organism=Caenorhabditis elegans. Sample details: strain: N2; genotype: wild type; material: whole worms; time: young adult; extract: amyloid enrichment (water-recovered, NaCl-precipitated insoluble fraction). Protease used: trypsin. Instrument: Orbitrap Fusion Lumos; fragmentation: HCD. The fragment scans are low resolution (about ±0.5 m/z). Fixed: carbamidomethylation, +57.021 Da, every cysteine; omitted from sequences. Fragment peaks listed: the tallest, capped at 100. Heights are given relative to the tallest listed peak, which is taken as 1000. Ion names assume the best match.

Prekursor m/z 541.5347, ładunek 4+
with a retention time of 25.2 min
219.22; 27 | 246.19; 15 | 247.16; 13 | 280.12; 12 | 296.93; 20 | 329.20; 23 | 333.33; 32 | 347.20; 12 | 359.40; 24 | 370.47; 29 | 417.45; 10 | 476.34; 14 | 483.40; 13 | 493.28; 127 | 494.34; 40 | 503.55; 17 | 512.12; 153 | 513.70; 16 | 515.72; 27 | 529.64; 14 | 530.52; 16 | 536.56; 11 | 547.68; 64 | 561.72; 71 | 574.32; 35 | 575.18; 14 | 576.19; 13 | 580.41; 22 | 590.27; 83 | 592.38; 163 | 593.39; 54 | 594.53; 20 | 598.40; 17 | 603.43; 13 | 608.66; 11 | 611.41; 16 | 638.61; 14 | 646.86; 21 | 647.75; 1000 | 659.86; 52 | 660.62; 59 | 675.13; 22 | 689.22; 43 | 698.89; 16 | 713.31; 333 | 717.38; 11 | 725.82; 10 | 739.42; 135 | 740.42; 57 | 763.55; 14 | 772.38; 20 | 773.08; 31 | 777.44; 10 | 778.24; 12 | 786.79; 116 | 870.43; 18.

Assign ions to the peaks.
333.33 -> y3 +SVK, 493.28 -> y4 +C, 592.38 -> y5 +V, 739.42 -> y6 +F, 370.47 -> y6^2, 512.12 -> b10^2, 590.27 -> b12^2 +VG, 647.75 -> b13^2 +D, 713.31 -> b14^2 +M, 786.79 -> b15^2 +F, 574.32 -> y5-18, 580.41 -> b5-17, 494.34 -> y4+i, 575.18 -> y5-18+i, 593.39 -> y5+i, 740.42 -> y6+i

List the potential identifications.
#1 GRLNRLPSAGVGDMFVCSVK (almost certain, 99%)

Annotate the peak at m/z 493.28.
Peak m/z 493.28 -> y4: the last 4 residues (CSVK), charge 1+.

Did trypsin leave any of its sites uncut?
The peptide has 2, after R2 and R5.

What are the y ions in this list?
y3, y4, y5 and y6.

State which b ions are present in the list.
b10, b12, b13, b14 and b15.